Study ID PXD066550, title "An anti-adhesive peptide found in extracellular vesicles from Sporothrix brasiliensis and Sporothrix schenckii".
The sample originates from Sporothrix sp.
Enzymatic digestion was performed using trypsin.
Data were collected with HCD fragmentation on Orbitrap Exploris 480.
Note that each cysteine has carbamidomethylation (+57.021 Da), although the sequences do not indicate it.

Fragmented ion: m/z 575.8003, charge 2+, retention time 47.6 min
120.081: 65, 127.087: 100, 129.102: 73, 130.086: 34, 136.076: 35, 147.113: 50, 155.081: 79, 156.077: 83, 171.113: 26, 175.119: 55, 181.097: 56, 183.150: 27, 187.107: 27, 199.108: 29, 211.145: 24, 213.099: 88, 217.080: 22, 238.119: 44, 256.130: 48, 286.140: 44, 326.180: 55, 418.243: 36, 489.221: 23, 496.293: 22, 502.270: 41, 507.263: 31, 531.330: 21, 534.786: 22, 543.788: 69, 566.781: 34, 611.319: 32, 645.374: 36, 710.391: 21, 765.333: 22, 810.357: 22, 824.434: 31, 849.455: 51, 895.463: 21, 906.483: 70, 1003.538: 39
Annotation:
mz,ion
156.077,y1 +H
213.099,y2 +G
326.180,y3 +I
496.293,y5 +AV
611.319,y6 +D
710.391,y7 +V
824.434,y8 +N
895.463,y9 +A
155.081,b2 +GP
256.130,b3 +T
238.119,b3-H2O
127.087,a2
566.781,parent-H2O^2+
286.140,int. VDA
Proposed sequence: GPTANVDAVIGH
Match confidence: 0.90
Modifications: none | Precursor mass error: +7.1 ppm | Bond coverage: 9 of 11 | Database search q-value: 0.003 | Neutral mass: 1149.586 Da